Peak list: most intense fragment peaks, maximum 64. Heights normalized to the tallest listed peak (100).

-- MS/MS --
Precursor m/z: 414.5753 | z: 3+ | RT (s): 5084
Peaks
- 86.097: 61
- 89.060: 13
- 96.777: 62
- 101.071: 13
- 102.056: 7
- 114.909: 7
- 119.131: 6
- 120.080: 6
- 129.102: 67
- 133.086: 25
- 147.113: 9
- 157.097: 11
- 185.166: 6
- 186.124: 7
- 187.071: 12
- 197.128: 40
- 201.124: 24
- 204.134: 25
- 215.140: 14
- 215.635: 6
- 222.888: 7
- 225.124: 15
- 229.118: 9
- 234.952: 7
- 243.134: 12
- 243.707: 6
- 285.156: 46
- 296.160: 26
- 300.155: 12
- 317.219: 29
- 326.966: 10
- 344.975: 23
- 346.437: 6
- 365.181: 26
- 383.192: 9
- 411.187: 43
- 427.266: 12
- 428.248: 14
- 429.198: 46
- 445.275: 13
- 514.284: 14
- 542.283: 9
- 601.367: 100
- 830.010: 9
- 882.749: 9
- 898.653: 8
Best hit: EIADIVGVQLGK (confident)
Mods: none | Elemental formula: C55H96N14O18 | Theoretical neutral mass: 1240.7027 Da | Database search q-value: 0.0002 | From protein: Ribose-phosphate pyrophosphokinase (prs, P14193) | Residues the ladder does not order: E1-I2, A3-D4, G7-V8
Peak identities:
mz,ion
86.097,immonium L/I
101.071,immonium Q
102.056,a1
129.102,y1-18
147.113,y1
157.097,internal VG
186.124,y2-18
187.071,internal AD
201.124,internal DI-28
204.134,y2
215.140,a2
225.124,b2-18
229.118,internal DI
243.134,b2
285.156,internal GVQ
296.160,b3-18
300.155,internal IAD
317.219,y3
411.187,b4-18
427.266,y4-18
428.248,y4-17
429.198,b4
445.275,y4
514.284,a5
542.283,b5
601.367,y6

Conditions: Species listed for the study: Escherichia coli and Bacillus subtilis subsp. subtilis 6051-HGW. Sample conditions: strain: ATCC 6051; material: cells; medium: Bacillus minimal medium with glucose; treatment: glucose-2-13C labeling; dose: 0% 13C2 glucose (natural abundance). Digested with trypsin. The mass spectrometer used was Q Exactive Plus, with HCD as the fragmentation method.